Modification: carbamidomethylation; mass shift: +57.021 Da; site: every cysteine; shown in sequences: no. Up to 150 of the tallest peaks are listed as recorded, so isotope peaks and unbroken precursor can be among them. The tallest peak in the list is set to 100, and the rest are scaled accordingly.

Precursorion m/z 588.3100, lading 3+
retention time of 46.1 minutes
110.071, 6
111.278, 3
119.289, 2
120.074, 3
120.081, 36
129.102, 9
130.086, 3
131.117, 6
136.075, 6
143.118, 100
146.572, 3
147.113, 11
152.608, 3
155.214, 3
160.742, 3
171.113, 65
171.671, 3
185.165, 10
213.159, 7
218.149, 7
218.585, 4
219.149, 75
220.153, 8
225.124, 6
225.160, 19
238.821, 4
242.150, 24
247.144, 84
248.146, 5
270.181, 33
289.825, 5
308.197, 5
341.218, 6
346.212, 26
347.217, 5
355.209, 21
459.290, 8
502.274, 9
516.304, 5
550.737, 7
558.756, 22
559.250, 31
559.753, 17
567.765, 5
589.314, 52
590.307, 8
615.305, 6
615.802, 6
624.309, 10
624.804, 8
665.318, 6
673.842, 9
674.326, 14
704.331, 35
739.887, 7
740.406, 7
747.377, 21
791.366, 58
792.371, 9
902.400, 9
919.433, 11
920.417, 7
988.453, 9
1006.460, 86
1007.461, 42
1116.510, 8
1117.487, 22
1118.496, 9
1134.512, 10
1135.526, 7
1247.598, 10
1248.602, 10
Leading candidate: GIVFVIQSQSN[Deamidated]SFHAK (99%)
Theoretical neutral mass: 1761.9050 Da; Precursor error: +1.8 ppm; Share of listed intensity explained: 83%; Bonds covered: 13 of 15; Protein's organism: Homo sapiens; Precursor neutral mass: 1761.908 Da
What each peak is: 110.071 imm(H), 120.081 imm(F), 129.102 y1-H2O+, 130.086 y1-NH3+, 143.118 a2+, 147.113 y1+, 171.113 b2+, 185.165 internal IV-CO, 213.159 internal IV, 218.149 y2+, 219.149 internal VF-CO, 220.153 internal VF-CO M+1, 242.150 internal IQ, 247.144 internal VF, 248.146 internal VF M+1, 270.181 b3+, 341.218 internal VIQ, 346.212 internal VFV, 347.217 internal VFV M+1, 355.209 y3+, 502.274 y4+, 558.756 y10-H2O++, 559.250 y10-NH3++, 559.753 y10-NH3++ M+1, 567.765 y10++, 615.305 y11-H2O++, 615.802 y11-NH3++, 624.309 y11++, 665.318 y12-NH3++, 673.842 y12++, 704.331 y6+, 747.377 y13++, 791.366 y7+, 792.371 y7+ M+1, 902.400 y8-NH3+, 919.433 y8+, 988.453 y9-H2O+, 1006.460 y9+, 1007.461 y9+ M+1, 1116.510 y10-H2O+, 1117.487 y10-NH3+, 1118.496 y10-NH3+ M+1, 1134.512 y10+, 1247.598 y11+, 1248.602 y11+ M+1

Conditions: The sample was taken from Homo sapiens. Protease: trypsin. Ion dissociation was performed by HCD.